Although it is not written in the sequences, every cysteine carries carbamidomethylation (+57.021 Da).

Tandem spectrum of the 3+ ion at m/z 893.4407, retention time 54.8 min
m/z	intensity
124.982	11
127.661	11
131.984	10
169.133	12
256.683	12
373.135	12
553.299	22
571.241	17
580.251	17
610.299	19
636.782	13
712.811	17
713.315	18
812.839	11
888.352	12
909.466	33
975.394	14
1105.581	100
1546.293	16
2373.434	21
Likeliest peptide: LNCSEHFSPSISTLPVWISTTSSK
Match probability: 90%
Modifications: only the fixed ones
Molecular formula: C118H184N30O39S
Matched intensity: 62%
Protein match: Protein zwilch homolog (zwl-1, Q95XP9)
Protein positions: 158-181
Order not fixed by the main ion series: L1-F7, P9-S10, S12-L14, P15-V16, W17-I18, S19-K24
Peak annotations: y10++ = 553.299, b10-H2O++ = 571.241, b10++ = 580.251, y6 = 610.299, b11++ = 636.782, b7 = 888.352, y8 = 909.466, b8 = 975.394, y10 = 1105.581

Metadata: Origin (species): Caenorhabditis elegans. Experimental condition: material: embryos; treatment: heat stress (26 °C); extract: GFP-Trap immunoprecipitation. The digest was prepared with trypsin. MS/MS on Orbitrap Exploris 480, fragmentation by HCD.